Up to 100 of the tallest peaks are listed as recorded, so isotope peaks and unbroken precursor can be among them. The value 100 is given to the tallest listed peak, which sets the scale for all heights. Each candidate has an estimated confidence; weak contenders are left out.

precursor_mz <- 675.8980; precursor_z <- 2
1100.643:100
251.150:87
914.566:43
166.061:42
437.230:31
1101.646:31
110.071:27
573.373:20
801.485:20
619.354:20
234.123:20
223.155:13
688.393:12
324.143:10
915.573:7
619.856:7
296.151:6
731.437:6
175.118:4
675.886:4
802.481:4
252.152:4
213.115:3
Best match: IHWLLDLITAR
Est. probability: 99%
Molecular formula: C64H103N17O15
Bond coverage: 7 of 10
Protein match: Alpha-L-iduronidase (Idua, P48441)
Position in protein: 80-90
Species: Mus musculus
Measured neutral mass: 1349.781 Da
Ion assignments: 110.071 H immonium; 175.118 y1; 223.155 a2; 251.150 b2; 252.152 b2 13C; 296.151 int(HW-CO); 324.143 int(HW); 437.230 b3; 573.373 y5; 619.354 y10^2; 619.856 y10^2 13C; 688.393 y6; 801.485 y7; 914.566 y8; 915.573 y8 13C; 1100.643 y9; 1101.646 y9 13C

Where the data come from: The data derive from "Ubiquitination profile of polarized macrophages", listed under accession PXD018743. Sample source (organism): Mus musculus. Sample conditions: material: macrophages; treatment: lipopolysaccharide; extract: K-ε-GG ubiquitin remnant peptide enrichment. Proteolysis: trypsin. Mass spectrometer Q Exactive, fragmentation HCD.